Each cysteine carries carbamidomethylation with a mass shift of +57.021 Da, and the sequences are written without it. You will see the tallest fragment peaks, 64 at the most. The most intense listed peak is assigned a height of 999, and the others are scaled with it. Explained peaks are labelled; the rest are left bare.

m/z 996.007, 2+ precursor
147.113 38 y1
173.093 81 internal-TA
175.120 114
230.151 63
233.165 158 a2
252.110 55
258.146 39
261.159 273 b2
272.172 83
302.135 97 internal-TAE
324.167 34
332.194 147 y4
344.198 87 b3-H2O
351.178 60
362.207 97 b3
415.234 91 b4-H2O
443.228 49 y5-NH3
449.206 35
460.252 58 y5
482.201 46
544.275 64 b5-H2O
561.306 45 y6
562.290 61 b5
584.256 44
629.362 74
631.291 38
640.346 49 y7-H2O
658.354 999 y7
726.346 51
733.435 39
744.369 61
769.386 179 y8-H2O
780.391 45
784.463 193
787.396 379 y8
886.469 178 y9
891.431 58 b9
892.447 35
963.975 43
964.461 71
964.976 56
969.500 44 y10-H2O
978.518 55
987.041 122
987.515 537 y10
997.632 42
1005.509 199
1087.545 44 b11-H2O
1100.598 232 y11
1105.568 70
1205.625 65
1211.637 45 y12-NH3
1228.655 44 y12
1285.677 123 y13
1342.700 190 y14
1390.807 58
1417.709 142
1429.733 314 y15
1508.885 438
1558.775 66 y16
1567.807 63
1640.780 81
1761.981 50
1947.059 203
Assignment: FLTAESGGQLTVEPTQAGGK (0.99)
PTMs: none; Molecular formula: C86H139N23O31; Matched intensity: 63%; Bonds covered: 16 of 19; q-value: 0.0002; Protein: Histidine kinase-, DNA gyrase B-, and HSP90-like ATPase (SRIMR7_37430, A0ABY3ZHC8); Protein's organism: Streptomyces rimosus; Observed mass: 1989.999 Da; Order not shown by the fragments: F1-L2, A17-G19

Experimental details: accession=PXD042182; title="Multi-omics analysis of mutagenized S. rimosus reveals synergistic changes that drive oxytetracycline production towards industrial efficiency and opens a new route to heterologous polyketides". Sampled organism(s): Streptomyces rimosus subsp. rimosus. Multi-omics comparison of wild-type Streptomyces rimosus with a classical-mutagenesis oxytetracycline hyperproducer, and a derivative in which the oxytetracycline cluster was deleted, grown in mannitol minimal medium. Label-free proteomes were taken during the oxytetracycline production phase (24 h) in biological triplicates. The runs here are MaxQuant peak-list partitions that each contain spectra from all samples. Recorded for this sample: material: cells. The protease used was trypsin. Instrument: Q Exactive HF. These are deconvoluted peaks, so an ion of higher charge, the precursor included, can appear at its 1+ m/z.